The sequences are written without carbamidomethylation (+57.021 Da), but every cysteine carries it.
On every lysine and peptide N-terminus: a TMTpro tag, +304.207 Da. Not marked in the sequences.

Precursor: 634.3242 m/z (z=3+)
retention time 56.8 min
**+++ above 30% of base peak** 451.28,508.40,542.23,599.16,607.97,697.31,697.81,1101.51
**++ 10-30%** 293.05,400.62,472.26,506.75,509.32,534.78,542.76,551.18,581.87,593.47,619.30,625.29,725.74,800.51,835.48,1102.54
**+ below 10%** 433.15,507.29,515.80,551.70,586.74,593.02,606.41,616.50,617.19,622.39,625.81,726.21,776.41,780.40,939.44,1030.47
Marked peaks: 451.28: y1; 472.26: b5(2+); 506.75: b6-H2O(2+); 508.40: y2; 509.32: y2 isotope; 515.80: b6(2+); 542.23: b7-H2O(2+); 551.18: b7(2+); 619.30: y8(2+) or y3-H2O; 697.31: b9(2+); 726.21: b10(2+); 780.40: b4; 800.51: y4; 1030.47: b6; 1101.51: b7; 1102.54: b7 isotope
Sequence: M[Oxidation]NVDYSAYEGK
Confidence: 99%
Mods: oxidation on M1; Calculated monoisotopic mass: 1899.9534 Da; Cleavages seen: 6 of 10; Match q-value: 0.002; Specificity: one end was not made by the enzyme

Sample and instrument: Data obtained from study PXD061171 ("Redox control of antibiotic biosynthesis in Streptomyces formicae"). The sample is from Streptomyces formicae. Sample details: material: whole-cell biomass; medium: SFM agar; time: 5 days growth. Digest: trypsin. Measured on Orbitrap Eclipse (CID). Fragment m/z values are accurate only to about 0.5.